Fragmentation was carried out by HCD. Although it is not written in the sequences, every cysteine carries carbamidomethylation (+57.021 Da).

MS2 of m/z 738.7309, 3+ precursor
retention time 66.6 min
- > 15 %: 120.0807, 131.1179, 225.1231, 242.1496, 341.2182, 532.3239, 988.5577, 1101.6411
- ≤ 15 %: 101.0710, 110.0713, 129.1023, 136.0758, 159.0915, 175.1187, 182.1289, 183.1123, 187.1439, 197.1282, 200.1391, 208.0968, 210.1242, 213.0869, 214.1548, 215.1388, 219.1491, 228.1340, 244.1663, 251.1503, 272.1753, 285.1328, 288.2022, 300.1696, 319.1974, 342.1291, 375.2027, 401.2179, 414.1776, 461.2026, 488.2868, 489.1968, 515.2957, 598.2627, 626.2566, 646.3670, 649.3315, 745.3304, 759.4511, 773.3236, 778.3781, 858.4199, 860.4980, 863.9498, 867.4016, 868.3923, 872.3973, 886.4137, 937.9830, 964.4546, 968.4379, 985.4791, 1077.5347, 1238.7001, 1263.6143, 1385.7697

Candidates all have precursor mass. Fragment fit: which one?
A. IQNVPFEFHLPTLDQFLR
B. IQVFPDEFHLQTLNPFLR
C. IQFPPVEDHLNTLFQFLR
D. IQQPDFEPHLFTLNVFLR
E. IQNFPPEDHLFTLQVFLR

Candidate B. The matched b and y ions number 3 for A, 14 for B, 3 for C, 3 for D and 3 for E.

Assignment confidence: 0.99
Peak identities: [(101.0710, "Q immonium"), (110.0713, "H immonium"), (120.0807, "F immonium"), (175.1187, "y1"), (187.1439, "internal TL-CO"), (197.1282, "internal TL-H2O"), (200.1391, "internal QV-CO"), (213.0869, "internal PD"), (214.1548, "a2"), (215.1388, "internal TL"), (225.1231, "b2-NH3"), (228.1340, "internal QV"), (242.1496, "b2"), (251.1503, "internal HL"), (285.1328, "internal FH"), (288.2022, "y2"), (341.2182, "b3"), (342.1291, "internal PDE"), (375.2027, "internal QVF"), (414.1776, "internal EFH"), (488.2868, "b4"), (489.1968, "internal FPDE"), (515.2957, "y4-NH3"), (532.3239, "y4"), (626.2566, "internal PDEFH"), (646.3670, "y5"), (759.4511, "y6"), (860.4980, "y7"), (863.9498, "y14++"), (988.5577, "y8"), (1101.6411, "y9"), (1238.7001, "y10"), (1385.7697, "y11")]